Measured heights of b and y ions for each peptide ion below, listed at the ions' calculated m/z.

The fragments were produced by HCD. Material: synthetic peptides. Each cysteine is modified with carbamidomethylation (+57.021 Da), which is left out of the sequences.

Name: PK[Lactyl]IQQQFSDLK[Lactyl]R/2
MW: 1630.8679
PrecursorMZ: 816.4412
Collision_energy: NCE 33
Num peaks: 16
175.119 33 y1
298.176 100 b2
375.235 6 y2
411.260 30 b3
488.319 24 y3
539.319 12 b4
603.346 5 y4
667.377 6 b5
690.378 18 y5
795.436 2 b6
837.446 25 y6
965.505 23 y7
1093.564 28 y8
1221.622 52 y9
1334.706 60 y10
1534.822 7 y11

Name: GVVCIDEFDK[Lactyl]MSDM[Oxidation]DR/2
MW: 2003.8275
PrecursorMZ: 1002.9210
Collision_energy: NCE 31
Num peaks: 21
157.097 61 b2
175.119 57 y1
256.166 67 b3
290.146 12 y2
416.196 5 b4
437.181 21 y3
552.208 28 y4
639.240 91 y5
644.307 2 b6
681.271 1 y10^2
770.281 77 y6
915.865 1 b15^2
920.418 6 b8
924.876 4 y14^2
970.397 45 y7
1085.424 71 y8
1232.492 93 y9
1361.535 29 y10
1453.634 5 b12
1476.562 100 y11
1589.646 41 y12

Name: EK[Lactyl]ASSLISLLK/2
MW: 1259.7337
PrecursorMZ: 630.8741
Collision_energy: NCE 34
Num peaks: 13
147.113 23 y1
260.197 18 y2
330.166 23 b2
373.281 12 y3
401.203 6 b3
460.313 44 y4
566.353 4 y10^2
573.397 20 y5
686.481 12 y6
688.351 3 b6
773.513 22 y7
860.545 64 y8
931.582 100 y9

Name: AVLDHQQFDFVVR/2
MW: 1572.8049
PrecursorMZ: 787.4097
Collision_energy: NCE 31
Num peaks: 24
171.113 35 b2
175.119 100 y1
274.187 12 y2
284.197 8 b3
373.256 3 y3
399.224 13 b4
470.238 1 b8^2
520.324 34 y4
536.283 17 b5
588.301 27 y9^2
635.351 13 y5
645.815 14 y10^2
664.341 10 b6
702.357 34 y11^2
782.420 14 y6
792.400 14 b7
910.478 37 y7
1038.537 37 y8
1054.495 13 b9
1175.596 13 y9
1201.564 4 b10
1290.623 15 y10
1399.700 2 b12
1403.707 6 y11

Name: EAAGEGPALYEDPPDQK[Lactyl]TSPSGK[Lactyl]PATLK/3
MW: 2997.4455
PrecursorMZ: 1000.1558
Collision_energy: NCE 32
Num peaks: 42
147.113 23 y1
201.087 9 b2
260.197 15 y2
272.124 5 b3
329.146 6 b4
361.245 9 y3
432.282 3 y4
437.256 4 y8^2
458.188 13 b5
485.782 36 y9^2
515.210 5 b6
529.298 15 y10^2
529.334 69 y5
612.262 2 b7
679.880 3 y12^2
683.299 18 b8
729.451 3 y6
786.472 13 y7
796.384 40 b9
849.949 13 y15^2
873.504 8 y8
898.475 97 y16^2
920.915 5 b17^2
955.989 3 y17^2
959.447 13 b10
970.557 100 y9
1020.510 7 y18^2
1057.589 34 y10
1088.490 7 b11
1102.042 16 y19^2
1158.584 2 y20^2
1158.636 44 y11
1203.516 16 b12
1235.566 3 b23^2
1242.629 1 y22^2
1300.569 1 b13
1358.753 7 y12
1486.811 2 y13
1601.838 1 y14
1640.708 2 b16
1698.891 2 y15
1795.944 3 y16

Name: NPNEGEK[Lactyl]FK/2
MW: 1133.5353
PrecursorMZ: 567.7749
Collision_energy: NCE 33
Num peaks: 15
147.113 40 y1
212.103 48 b2
294.181 59 y2
312.174 2 y4^2
326.146 5 b3
455.188 4 b4
494.297 70 y3
510.753 73 y8^2
623.340 22 y4
641.253 3 b6
680.361 100 y5
809.404 78 y6
841.369 2 b7
923.447 81 y7
1020.500 14 y8

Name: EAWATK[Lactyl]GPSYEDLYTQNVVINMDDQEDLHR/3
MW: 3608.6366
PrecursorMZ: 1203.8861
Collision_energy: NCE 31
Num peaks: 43
175.119 76 y1
201.087 27 b2
312.178 31 y2
387.166 100 b3
425.262 50 y3
458.203 73 b4
540.289 1 y4
559.251 54 b5
636.767 18 y10^2
669.331 9 y5
693.309 5 y11^2
742.844 43 y12^2
759.367 56 b6
760.849 4 b13^2
792.378 10 y13^2
797.390 26 y6
816.389 21 b7
849.399 17 y14^2
892.904 3 b15^2
912.417 65 y7
913.429 20 y15^2
956.934 5 b16^2
963.952 13 y16^2
1013.955 5 b17^2
1027.444 34 y8
1045.484 5 y17^2
1063.489 14 b18^2
1113.023 3 b19^2
1158.484 42 y9
1224.061 8 y20^2
1272.527 75 y10
1349.109 11 y22^2
1385.611 61 y11
1397.635 10 y23^2
1407.606 3 b12
1426.146 30 y24^2
1484.680 56 y12
1520.690 2 b13
1526.204 8 y25^2
1583.748 9 y13
1697.791 19 y14
1784.801 1 b15
1825.850 4 y15

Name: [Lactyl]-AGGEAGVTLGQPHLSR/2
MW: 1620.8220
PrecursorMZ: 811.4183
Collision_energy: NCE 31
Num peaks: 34
144.066 6 b1
175.119 20 y1
201.087 27 b2
258.108 67 b3
262.151 25 y2
375.235 12 y3
387.151 84 b4
454.259 5 y8^2
458.188 67 b5
504.783 10 y9^2
512.294 8 y4
515.210 79 b6
554.317 3 y10^2
582.828 5 y11^2
609.347 92 y5
614.278 21 b7
618.346 7 y12^2
624.304 1 b13^2
711.378 1 y14^2
715.326 12 b8
737.405 13 y6
739.889 2 y15^2
794.427 77 y7
828.410 1 b9
885.431 1 b10
907.511 38 y8
1008.559 100 y9
1013.490 1 b11
1107.627 17 y10
1164.648 50 y11
1235.686 26 y12
1247.601 2 b13
1360.686 1 b14
1364.728 1 y13

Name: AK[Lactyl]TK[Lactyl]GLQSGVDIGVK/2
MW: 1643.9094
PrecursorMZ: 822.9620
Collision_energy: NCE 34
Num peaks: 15
147.113 27 y1
246.181 9 y2
272.160 76 b2
303.203 47 y3
373.208 47 b3
416.287 51 y4
531.314 33 y5
687.404 24 y7
743.430 5 b6
774.436 51 y8
902.494 25 y9
1015.578 20 y10
1072.600 100 y11
1272.716 36 y12
1373.763 54 y13

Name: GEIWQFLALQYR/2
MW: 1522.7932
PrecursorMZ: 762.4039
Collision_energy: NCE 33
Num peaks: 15
175.119 18 y1
187.071 27 b2
300.155 20 b3
338.182 13 y2
466.241 19 y3
486.235 12 b4
579.325 25 y4
614.293 2 b5
650.362 47 y5
761.362 2 b6
763.446 48 y6
910.515 100 y7
1038.573 67 y8
1224.652 35 y9
1337.736 3 y10

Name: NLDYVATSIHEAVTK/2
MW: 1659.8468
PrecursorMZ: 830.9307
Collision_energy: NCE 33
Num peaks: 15
147.113 40 y1
228.134 98 b2
248.160 17 y2
343.161 61 b3
418.266 17 y4
506.225 33 b4
547.309 13 y5
684.367 18 y6
797.452 9 y7
884.484 22 y8
985.531 34 y9
1056.568 100 y10
1155.637 36 y11
1318.700 19 y12
1433.727 25 y13